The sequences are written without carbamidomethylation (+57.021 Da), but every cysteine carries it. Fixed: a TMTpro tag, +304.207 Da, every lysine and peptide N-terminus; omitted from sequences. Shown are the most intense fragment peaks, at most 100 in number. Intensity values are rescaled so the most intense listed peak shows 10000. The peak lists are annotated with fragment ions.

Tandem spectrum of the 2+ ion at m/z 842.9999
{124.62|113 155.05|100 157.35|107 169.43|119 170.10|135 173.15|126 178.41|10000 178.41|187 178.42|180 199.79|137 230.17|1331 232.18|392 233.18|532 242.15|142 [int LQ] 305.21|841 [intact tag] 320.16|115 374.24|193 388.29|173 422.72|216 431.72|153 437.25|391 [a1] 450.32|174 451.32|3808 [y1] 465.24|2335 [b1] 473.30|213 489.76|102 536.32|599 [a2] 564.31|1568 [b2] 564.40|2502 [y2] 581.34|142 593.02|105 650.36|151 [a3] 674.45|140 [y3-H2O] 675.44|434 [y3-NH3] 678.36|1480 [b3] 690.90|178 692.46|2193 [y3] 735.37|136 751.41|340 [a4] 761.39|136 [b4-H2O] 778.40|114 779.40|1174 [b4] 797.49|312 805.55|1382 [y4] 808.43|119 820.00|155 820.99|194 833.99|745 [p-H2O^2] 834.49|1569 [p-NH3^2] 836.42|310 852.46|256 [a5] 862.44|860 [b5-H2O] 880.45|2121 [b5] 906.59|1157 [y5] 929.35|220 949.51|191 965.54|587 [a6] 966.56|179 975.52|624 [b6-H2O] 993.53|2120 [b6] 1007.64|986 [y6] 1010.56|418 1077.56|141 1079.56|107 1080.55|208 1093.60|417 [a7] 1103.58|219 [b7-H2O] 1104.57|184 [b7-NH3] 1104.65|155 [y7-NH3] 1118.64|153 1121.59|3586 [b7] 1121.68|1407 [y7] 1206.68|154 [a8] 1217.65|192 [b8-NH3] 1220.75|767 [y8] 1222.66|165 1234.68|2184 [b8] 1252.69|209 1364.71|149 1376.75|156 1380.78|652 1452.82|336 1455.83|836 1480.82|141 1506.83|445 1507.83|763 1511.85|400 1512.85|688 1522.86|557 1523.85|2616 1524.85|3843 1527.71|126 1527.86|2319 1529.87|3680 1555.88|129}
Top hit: CVNTTLQIK 99%
Chemical formula: C61[13C]14H131N15[15N]4O21S
Bonds covered: 8 of 8
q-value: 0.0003
Order not fixed by the main ion series: none

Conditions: The biological source of the sample is Homo sapiens. Experimental condition: strain: HCT116; material: cell lysate; extract: soluble fraction after 48-58 °C heat gradient; multiplexed treatments: water control, O-acetyl-ADP-ribose, ADP-ribose, nicotinamide, NAD, AMP (1 mM each). Digestion: trypsin. Which instrument and fragmentation? Orbitrap Fusion Lumos and HCD.